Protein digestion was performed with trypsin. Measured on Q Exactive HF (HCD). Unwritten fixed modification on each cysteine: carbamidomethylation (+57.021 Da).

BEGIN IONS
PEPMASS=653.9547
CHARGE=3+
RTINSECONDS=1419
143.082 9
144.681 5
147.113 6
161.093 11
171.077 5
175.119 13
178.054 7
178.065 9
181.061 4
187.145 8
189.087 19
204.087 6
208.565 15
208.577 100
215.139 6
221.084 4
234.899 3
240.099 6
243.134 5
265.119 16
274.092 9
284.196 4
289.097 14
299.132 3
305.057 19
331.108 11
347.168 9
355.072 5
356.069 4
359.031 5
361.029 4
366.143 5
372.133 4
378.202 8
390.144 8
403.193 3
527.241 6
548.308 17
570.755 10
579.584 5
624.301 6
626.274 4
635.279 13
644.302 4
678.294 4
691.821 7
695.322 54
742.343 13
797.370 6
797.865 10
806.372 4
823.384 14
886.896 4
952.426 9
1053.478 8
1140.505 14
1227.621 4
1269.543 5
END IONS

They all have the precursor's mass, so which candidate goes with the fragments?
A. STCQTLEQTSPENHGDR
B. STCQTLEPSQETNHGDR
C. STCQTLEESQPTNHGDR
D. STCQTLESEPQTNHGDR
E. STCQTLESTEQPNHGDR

Option E.

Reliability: 0.99
Matched peaks:
mz,ion
161.093,a2
171.077,b2-H2O
175.119,y1
187.145,internal TL-CO
189.087,b2
215.139,internal TL
243.134,internal LE
289.097,internal CQ
331.108,b3-H2O
347.168,y3
372.133,internal TCQ-H2O
390.144,internal TCQ
403.193,y7-H2O 2+
527.241,y9 2+
570.755,y10 2+
626.274,y11-H2O 2+
635.279,y11 2+
678.294,y6-NH3
691.821,y12 2+
695.322,y6
742.343,y13 2+
797.370,y14-H2O 2+
797.865,y14-NH3 2+
806.372,y14 2+
823.384,y7
952.426,y8
1053.478,y9
1140.505,y10
1269.543,y11